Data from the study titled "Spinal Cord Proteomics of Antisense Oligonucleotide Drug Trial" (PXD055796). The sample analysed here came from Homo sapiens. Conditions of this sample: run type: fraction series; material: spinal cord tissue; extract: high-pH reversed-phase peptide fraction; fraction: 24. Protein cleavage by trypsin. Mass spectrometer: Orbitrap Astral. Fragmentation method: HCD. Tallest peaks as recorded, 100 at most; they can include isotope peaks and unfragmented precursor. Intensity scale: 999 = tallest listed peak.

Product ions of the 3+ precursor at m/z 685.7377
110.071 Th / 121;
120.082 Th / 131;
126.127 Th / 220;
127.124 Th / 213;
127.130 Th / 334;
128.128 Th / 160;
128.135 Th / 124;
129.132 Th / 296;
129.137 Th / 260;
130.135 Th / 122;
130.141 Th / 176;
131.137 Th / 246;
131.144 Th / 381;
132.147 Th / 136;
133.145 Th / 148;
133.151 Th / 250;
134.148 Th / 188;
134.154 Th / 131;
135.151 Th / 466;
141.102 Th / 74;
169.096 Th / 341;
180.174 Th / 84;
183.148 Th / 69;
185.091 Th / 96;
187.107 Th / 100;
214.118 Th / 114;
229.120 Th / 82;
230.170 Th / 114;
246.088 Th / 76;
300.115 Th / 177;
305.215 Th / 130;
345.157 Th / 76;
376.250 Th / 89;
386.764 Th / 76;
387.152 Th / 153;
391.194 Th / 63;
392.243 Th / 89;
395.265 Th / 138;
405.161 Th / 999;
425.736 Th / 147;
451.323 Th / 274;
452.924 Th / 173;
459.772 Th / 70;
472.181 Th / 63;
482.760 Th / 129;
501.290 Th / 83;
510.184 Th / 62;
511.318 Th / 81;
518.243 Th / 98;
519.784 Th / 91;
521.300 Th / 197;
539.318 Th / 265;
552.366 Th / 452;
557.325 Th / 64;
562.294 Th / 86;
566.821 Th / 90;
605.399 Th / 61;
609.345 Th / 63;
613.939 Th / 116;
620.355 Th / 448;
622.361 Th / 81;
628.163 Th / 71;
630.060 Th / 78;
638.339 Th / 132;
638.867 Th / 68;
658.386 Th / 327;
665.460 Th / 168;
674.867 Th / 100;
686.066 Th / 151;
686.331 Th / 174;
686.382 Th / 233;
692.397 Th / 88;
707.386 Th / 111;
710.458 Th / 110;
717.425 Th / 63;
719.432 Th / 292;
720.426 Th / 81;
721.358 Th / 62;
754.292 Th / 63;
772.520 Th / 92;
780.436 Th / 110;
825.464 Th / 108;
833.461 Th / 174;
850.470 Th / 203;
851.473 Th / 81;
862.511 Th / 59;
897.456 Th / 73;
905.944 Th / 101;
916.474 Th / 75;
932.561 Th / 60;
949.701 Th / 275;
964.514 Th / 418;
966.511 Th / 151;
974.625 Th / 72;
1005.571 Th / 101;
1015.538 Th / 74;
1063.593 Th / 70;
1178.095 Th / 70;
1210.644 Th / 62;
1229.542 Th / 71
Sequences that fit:
1) (tmtpro)-SEVVMNVLDVLTK(tmtpro) (99%)
PTMs: a TMTpro tag on the N-terminus and a TMTpro tag on K13 | Formula: C79[13C]14H161N17[15N]4O27S | Calculated mass: 2054.1943 Da | Mass error: -1.5 ppm | Intensity explained: 44% | Cleavages seen: 10 of 12 | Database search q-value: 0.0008 | Taxon: Homo sapiens | Residues the ladder does not order: L8-V10
Marked peaks:
  126.127 tag reporter
  127.124 tag reporter
  127.130 tag reporter
  128.128 tag reporter
  128.135 tag reporter
  129.132 tag reporter
  129.137 tag reporter
  130.135 tag reporter
  130.141 tag reporter
  131.137 tag reporter
  131.144 tag reporter
  132.147 tag reporter
  133.145 tag reporter
  133.151 tag reporter
  134.148 tag reporter
  134.154 tag reporter
  135.151 tag reporter
  305.215 tag ion
  392.243 b1
  451.323 y1
  521.300 b2
  552.366 y2
  620.355 b3
  665.460 y3
  719.432 b4
  850.470 b5
  851.473 b5 isotope
  862.511 y5-NH3
  964.514 b6
  974.625 y6-H2O
  1063.593 b7